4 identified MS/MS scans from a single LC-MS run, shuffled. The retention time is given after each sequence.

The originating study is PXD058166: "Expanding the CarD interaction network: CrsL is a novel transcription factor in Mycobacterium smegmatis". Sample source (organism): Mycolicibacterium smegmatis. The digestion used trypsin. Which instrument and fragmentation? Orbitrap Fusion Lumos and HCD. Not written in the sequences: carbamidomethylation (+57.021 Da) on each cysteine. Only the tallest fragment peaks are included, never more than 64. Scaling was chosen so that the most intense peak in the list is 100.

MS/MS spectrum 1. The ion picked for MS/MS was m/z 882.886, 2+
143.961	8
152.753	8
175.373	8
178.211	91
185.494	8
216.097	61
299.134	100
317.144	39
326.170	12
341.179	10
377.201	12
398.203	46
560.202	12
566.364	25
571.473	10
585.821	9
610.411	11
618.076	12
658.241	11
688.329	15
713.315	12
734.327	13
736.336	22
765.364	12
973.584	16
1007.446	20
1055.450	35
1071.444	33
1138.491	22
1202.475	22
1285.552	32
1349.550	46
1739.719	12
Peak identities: 377.201 [y3] | 736.336 [y6] | 1055.450 [y9] | 1202.475 [y10] | 1349.550 [y11] | 216.097 [b2] | 317.144 [b3] | 1138.491 [y10-CH4SO] | 1285.552 [y11-CH4SO] | 299.134 [b3-H2O] | 398.203 [b4-H2O]
Candidate: SQTVFM(ox)GDFPMMTEK (0.95)
Elution time: 52.9 minutes

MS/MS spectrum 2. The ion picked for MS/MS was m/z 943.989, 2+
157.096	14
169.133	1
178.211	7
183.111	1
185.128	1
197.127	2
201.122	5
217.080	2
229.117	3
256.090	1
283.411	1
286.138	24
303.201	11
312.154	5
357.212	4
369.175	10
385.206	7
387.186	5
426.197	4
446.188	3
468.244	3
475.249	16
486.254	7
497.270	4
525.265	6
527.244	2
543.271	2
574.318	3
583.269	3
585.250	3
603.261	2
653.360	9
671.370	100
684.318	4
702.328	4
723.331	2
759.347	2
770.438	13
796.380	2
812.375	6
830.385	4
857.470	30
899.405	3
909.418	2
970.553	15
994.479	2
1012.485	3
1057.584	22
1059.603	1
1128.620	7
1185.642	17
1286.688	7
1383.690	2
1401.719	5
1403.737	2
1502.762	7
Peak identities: 303.201 [y3] | 475.249 [y5] | 574.318 [y6] | 671.370 [y7] | 770.438 [y8] | 857.470 [y9] | 970.553 [y10] | 1057.584 [y11] | 1128.620 [y12] | 1185.642 [y13] | 1286.688 [y14] | 1401.719 [y15] | 1502.762 [y16] | 157.096 [b2] | 286.138 [b3] | 385.206 [b4] | 486.254 [b5] | 702.328 [b7] | 759.347 [b8] | 830.385 [b9] | 653.360 [y7-H2O] | 468.244 [b5-H2O] | 583.269 [b6-H2O] | 684.318 [b7-H2O] | 812.375 [b9-H2O] | 899.405 [b10-H2O] | 1012.485 [b11-H2O] | 357.212 [a4] | 169.133 [int VP-CO] | 183.111 [int VT-H2O] | 197.127 [int VP] | 201.122 [int VT] | 217.080 [int TD] | 229.117 [int VE] | 369.175 [int PVGD] | 426.197 [int PVGDG] | 525.265 [int PVGDGV]
Candidate: GVEVTDTGASISVPVGDGVK (0.99)
Elution time: 42.8 minutes

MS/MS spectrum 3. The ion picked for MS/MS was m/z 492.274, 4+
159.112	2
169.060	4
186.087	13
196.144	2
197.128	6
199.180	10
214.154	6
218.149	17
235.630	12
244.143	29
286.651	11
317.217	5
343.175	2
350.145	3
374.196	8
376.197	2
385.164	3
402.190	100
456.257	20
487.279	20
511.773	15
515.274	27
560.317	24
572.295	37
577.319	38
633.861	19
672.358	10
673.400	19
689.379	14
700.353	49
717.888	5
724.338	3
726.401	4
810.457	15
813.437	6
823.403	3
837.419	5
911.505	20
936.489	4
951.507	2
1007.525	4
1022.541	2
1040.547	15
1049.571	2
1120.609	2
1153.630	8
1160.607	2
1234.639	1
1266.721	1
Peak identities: 218.149 [y2] | 317.217 [y3] | 159.112 [y3^2+] | 560.317 [y5] | 673.400 [y6] | 810.457 [y7] | 911.505 [y8] | 456.257 [y8^2+] | 1040.547 [y9] | 1153.630 [y10] | 577.319 [y10^2+] | 1266.721 [y11] | 633.861 [y11^2+] | 726.401 [y13^2+] | 402.190 [b3] | 515.274 [b4] | 572.295 [b5] | 286.651 [b5^2+] | 700.353 [b6] | 813.437 [b7] | 1022.541 [y9-H2O] | 511.773 [y9-H2O^2+] | 689.379 [y12-NH3^2+] | 717.888 [y13-NH3^2+] | 385.164 [b3-NH3] | 374.196 [a3] | 487.279 [a4] | 672.358 [a6] | 186.087 [int GQ] | 343.175 [int GWV]
Candidate: RMNIGQILETHLGWVAK (0.99)
Elution time: 52.7 minutes

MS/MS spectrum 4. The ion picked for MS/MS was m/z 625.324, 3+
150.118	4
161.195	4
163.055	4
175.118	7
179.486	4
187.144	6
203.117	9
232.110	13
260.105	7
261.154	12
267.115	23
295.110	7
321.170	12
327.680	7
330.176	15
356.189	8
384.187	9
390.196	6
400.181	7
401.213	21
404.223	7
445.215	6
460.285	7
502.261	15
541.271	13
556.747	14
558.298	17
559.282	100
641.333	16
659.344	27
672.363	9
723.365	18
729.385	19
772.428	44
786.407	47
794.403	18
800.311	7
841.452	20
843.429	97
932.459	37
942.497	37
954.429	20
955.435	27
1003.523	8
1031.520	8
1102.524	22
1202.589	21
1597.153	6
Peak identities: 175.118 [y1] | 401.213 [y3] | 502.261 [y4] | 559.282 [y5] | 672.363 [y6] | 729.385 [y7] | 786.407 [y8] | 843.429 [y9] | 942.497 [y10] | 1102.524 [y11] | 445.215 [b4] | 558.298 [b5] | 659.344 [b6] | 330.176 [b6^2+] | 772.428 [b7] | 932.459 [b8] | 1031.520 [b9] | 1202.589 [b12] | 384.187 [y3-NH3] | 327.680 [y6-H2O^2+] | 356.189 [y7-H2O^2+] | 541.271 [b5-NH3] | 641.333 [b6-H2O] | 321.170 [b6-H2O^2+] | 232.110 [int CV-CO] | 260.105 [int CV]
Candidate: SRSNITICVGGGIGTPER (0.99)
Elution time: 31.6 minutes